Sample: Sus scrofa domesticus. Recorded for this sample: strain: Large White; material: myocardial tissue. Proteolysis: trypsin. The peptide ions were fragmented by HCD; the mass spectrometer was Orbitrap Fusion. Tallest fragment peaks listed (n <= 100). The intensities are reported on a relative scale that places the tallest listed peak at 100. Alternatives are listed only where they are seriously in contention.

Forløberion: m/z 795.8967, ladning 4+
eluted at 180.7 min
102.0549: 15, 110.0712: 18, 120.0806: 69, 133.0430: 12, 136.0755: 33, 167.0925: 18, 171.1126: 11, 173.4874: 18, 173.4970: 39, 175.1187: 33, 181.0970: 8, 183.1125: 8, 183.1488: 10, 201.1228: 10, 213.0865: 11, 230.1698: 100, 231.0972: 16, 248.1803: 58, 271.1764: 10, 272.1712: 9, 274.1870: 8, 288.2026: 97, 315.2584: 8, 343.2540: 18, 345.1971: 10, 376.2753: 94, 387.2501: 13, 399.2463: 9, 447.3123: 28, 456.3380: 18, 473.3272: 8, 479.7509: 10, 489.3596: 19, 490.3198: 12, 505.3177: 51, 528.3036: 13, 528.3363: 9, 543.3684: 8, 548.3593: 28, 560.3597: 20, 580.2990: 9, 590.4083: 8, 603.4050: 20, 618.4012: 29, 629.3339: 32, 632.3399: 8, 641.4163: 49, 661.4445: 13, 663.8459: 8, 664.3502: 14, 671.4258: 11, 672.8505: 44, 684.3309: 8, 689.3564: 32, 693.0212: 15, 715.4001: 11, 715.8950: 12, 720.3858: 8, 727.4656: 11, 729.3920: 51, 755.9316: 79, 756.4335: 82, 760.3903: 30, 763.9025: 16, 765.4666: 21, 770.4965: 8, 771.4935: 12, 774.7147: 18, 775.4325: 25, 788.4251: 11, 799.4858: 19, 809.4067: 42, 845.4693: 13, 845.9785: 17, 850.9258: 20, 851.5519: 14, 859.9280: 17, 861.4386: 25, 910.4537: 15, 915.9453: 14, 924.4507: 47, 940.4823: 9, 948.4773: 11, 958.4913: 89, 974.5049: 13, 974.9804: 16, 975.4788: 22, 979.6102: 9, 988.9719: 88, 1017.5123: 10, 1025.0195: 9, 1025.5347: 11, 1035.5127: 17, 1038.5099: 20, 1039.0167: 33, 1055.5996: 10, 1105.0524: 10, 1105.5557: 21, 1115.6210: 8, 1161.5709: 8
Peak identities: 175.12 (y(1) +R), 288.20 (y(2) +L), 632.34 (y(6)), 689.36 (y(7) +G), 760.39 (y(8) +A), 861.44 (y(9) +T), 958.49 (y(10) +P), 479.75 (y(10)(2+)), 1105.56 (y(11) +F), 345.20 (b(1) +(+229.16)-D), 1055.60 (b(7)), 528.30 (b(7)(2+)), 629.33 (b(9)(2+) +SD), 672.85 (b(10)(2+) +S), 729.39 (b(11)(2+) +L), 809.41 (b(12)(2+) +C(+57.02)), 859.93 (b(13)(2+) +T), 924.45 (b(14)(2+) +E), 988.97 (b(15)(2+) +E), 1038.51 (b(16)(2+) +V), 271.18 (y(2)-NH3), 940.48 (y(10)-H2O), 663.85 (b(10)-H2O(2+)), 720.39 (b(11)-H2O(2+)), 850.93 (b(13)-H2O(2+)), 915.95 (b(14)-NH3(2+)), 543.37 (a(3)), 102.05 (imm E), 120.08 (imm F), 133.04 (imm C(cam)), 230.17 (tag ion), 1039.02 (b(16)(2+) 13C)
Peptide candidates: {"(+229.16)-DLLNRVDSDSLC(+57.02)TEEVFPTAGAGTDLR": 0.99}
Mods: a TMT 6/10/11-plex tag on the N-terminus and carbamidomethylation on C12
Molecular formula: C131[13C]4H219N36[15N]O49S
Calculated monoisotopic mass: 3179.5608 Da
Precursor error: -1.0 ppm
Bonds covered: 17 of 26
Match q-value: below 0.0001
Measured neutral mass: 3179.558 Da
Order taken from the database: L2-D7, S8-D9, A22-D25